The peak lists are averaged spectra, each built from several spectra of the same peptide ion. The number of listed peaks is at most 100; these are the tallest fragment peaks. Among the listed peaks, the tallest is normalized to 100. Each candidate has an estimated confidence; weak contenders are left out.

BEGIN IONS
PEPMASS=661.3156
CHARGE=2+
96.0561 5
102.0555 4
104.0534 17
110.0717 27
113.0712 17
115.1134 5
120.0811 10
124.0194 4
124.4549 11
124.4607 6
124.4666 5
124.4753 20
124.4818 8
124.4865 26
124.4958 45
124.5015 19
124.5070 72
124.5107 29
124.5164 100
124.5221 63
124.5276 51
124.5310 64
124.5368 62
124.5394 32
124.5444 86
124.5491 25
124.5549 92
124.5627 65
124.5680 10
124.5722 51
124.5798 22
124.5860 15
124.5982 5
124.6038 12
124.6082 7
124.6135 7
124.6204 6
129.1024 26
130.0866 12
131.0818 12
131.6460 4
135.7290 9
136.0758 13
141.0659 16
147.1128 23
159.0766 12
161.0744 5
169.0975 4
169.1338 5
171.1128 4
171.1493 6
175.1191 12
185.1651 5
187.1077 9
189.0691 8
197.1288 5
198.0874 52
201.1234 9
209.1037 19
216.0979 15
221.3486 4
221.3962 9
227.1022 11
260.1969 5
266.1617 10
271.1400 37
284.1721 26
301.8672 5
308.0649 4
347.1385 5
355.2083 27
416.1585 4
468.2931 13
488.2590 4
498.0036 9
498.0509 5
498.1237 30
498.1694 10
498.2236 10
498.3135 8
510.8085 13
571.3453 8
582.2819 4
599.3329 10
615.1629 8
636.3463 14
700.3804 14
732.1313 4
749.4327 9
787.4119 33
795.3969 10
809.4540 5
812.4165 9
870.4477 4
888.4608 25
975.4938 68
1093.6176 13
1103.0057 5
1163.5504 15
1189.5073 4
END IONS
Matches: {"GTGMSTSTMIAHK": "high"}
Modifications: none | Elemental formula: C53H92N16O19S2 | Matched intensity: 25% | Bonds covered: 11 of 12 | Stretches of unproven order: G1-T2
Assignments: 975.4938 = y9, 198.0874 = b3-H2O, 787.4119 = y7, 355.2083 = y3, 110.0717 = immonium H, 284.1721 = y2, 129.1024 = y1-H2O, 888.4608 = y8, 147.1128 = y1, 104.0534 = immonium M, 141.0659 = b2-H2O, 1163.5504 = y11, 216.0979 = b3, 700.3804 = y6, 468.2931 = y4, 131.0818 = a2, 159.0766 = b2, 130.0866 = y1-NH3, 266.1617 = y2-H2O, 599.3329 = y5, 347.1385 = b4, 416.1585 = b5-H2O, 870.4477 = y8-H2O, 582.2819 = y11²⁺

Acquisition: The sample was sourced from Escherichia coli. These are HCD spectra.